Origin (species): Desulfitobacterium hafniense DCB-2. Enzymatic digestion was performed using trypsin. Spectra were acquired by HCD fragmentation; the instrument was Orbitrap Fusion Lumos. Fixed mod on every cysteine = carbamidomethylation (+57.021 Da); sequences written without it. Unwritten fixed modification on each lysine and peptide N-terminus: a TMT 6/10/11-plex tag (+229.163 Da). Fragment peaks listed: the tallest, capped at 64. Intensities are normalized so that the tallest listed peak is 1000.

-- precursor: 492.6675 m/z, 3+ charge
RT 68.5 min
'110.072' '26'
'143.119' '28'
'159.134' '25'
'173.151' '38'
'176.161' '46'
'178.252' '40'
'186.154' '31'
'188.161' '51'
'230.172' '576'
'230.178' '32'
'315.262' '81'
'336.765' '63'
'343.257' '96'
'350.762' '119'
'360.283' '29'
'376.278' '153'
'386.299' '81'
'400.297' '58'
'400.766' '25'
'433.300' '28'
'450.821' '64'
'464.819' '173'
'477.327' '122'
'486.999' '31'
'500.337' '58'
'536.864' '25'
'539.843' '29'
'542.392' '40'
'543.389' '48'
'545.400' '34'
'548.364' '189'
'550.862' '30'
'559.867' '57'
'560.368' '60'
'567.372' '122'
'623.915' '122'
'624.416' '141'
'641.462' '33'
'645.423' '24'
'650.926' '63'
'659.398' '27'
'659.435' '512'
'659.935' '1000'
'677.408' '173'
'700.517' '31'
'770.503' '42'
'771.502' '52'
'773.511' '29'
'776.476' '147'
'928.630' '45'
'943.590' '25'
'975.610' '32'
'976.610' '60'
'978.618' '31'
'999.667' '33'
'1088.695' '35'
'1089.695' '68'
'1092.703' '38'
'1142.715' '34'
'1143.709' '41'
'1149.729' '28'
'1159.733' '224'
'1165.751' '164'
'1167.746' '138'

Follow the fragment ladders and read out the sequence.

The precursor m/z of 492.6675 at charge 3+ translates to a neutral mass of 1474.981 Da.

The y ladder begins at 19.018 (water plus a proton) and is read from the C-terminus:
y1 376.278: +357.260 = K(+229.16)
y2 477.327: +101.049 = T
y3 548.364: +71.037 = A
y4 677.408: +129.044 = E
y5 776.476: +99.068 = V
Subtracting the last y ion from MH+: 699.51 = a gap that may be K(+229.16) + L/I, after taking off the terminal +229.16 (this step gives no order)

Stepping through the b ions from the N-terminus, beginning from a proton (1.007):
b1 343.257: +342.250 = L/I with the terminal +229.16
b2 700.517: +357.260 = K(+229.16)
b4 928.630: +228.113 = a gap that may be D + L/I, or E + V, or M + P (this step gives no order)
b5 999.667: +71.037 = A
Mass difference, last b ion to MH+ minus H2O: 458.31 = a gap that may be K(+229.16) + T (this step gives no order)

Sequence matched: LKVEATK (theoretical mass 1474.969 Da). Note that the steps do not separate L from I.

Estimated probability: 0.99
Fragment annotation:
whole tag	230.172
a1	315.262
b1	343.257
b2++	350.762
y1	376.278
b3++	400.297
b4++	464.819
y2	477.327
b5++	500.337
y3	548.364
b6++	550.862
y6++	567.372
y4-H2O	659.398
y4	677.408
b2	700.517
y5	776.476
b4	928.630
b5	999.667